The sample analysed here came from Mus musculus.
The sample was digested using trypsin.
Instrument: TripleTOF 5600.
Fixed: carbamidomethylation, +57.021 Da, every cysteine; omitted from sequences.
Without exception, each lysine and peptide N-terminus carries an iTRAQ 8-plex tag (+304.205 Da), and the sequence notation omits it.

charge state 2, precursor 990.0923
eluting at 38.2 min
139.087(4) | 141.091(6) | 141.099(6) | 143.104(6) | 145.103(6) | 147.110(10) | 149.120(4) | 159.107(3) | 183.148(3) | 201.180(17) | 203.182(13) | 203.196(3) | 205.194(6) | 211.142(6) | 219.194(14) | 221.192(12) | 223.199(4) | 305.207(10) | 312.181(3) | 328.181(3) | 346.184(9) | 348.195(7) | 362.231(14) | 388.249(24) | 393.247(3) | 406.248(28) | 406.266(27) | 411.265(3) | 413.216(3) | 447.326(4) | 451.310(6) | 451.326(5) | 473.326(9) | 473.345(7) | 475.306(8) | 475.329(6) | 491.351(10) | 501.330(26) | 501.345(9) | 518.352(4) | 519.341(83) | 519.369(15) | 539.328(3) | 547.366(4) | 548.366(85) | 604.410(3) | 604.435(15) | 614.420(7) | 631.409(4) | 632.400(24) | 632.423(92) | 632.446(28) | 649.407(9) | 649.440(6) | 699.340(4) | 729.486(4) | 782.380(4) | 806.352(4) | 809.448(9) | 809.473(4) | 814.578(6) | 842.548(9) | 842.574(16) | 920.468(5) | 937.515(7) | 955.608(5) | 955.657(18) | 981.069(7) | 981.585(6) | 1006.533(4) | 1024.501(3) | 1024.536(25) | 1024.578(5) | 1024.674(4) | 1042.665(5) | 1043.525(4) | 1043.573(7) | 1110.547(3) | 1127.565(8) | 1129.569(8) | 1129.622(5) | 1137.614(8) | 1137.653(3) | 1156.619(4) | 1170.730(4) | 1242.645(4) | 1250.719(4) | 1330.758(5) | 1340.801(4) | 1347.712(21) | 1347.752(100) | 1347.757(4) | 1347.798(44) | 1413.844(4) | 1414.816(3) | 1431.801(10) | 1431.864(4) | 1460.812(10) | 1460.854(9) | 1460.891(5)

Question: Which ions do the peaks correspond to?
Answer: 451.326 [y1 +K], 548.366 [y2 +P], 649.407 [y3 +T], 809.448 [y4 +C], 937.515 [y5 +Q], 1024.536 [y6 +S], 1137.614 [y7 +I], 1250.719 [y8 +L], 1347.757 [y9 +P], 1460.854 [y10 +I], 406.266 [b1 +T], 519.341 [b2 +I], 632.423 [b3 +I], 729.486 [b4 +P], 842.574 [b5 +L], 955.657 [b6 +I], 1042.665 [b7 +S], 1170.730 [b8 +Q], 1330.758 [b9 +C], 1431.801 [b10 +T], 631.409 [y3-H2O], 632.400 [y3-NH3], 920.468 [y5-NH3], 1006.533 [y6-H2O], 501.330 [b2-H2O], 614.420 [b3-H2O], 1024.674 [b7-H2O], 1414.816 [b10-NH3], 491.351 [a2], 604.435 [a3], 981.585 [p-NH3++], 183.148 [IP-CO internal], 211.142 [IP internal]

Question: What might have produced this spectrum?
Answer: TIIPLISQCTPK - 0.99

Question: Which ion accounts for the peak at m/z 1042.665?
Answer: That peak, m/z 1042.665, is b7: the first 7 residues (TIIPLIS), charge 1+.

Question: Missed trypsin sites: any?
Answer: Count: 0.